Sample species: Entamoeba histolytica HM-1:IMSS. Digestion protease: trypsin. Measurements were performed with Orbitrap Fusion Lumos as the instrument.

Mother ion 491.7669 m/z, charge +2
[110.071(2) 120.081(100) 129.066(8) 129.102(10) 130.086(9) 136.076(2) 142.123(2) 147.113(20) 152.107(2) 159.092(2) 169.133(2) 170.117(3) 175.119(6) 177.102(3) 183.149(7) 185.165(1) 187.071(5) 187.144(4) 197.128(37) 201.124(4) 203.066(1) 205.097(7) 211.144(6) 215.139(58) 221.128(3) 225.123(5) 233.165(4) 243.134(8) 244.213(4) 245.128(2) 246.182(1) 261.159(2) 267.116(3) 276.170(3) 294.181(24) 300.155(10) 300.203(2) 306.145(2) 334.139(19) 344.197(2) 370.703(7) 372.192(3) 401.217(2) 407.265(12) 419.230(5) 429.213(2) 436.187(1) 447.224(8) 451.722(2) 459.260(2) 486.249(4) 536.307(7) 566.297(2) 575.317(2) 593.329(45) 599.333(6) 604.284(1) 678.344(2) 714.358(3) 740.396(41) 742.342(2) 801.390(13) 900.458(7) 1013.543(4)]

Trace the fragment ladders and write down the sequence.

At charge 2+, a precursor m/z of 491.7669 gives a neutral mass of 981.519 Da.

For the y series, read from the C-terminus and start from water plus a proton (19.018):
y1 147.113: +128.095 = K
y2 294.181: +147.068 = F
y3 407.265: +113.084 = L/I
y4 536.307: +129.042 = E
y5 593.329: +57.022 = G
y6 740.396: +147.067 = F
The whole peptide (MH+) lies 242.13 above the last y ion, matching a gap that could be E + L/I, or K + N

Reading from the N-terminal end, the b series starts at a proton (1.007):
b2 243.134: +242.127 = a gap that could be E + L/I, or K + N
b4 447.224: +204.090 = a gap that could be F + G

Combined: [242.127]FGELFK. These steps give only the mass of each gap. Mass does not tell L from I, so L stands for either.

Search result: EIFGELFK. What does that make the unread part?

242.127: EI, 242.127 by calculation
Total: 981.517 Da calculated, 981.519 Da from the precursor.

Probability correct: 0.99
Annotated peaks: immonium F = 120.081 | y1-H2O = 129.102 | y1-NH3 = 130.086 | y1 = 147.113 | int. FG-CO = 177.102 | int. GE = 187.071 | int. FG = 205.097 | a2 = 215.139 | b2-H2O = 225.123 | int. IF-CO = 233.165 | b2 = 243.134 | int. IF = 261.159 | y2-H2O = 276.170 | y2 = 294.181 | int. GEL = 300.155 | int. FGE = 334.139 | y6++ = 370.703 | b3-H2O = 372.192 | y3 = 407.265 | a4 = 419.230 | b4-H2O = 429.213 | b4 = 447.224 | y4 = 536.307 | y5-H2O = 575.317 | y5 = 593.329 | y6 = 740.396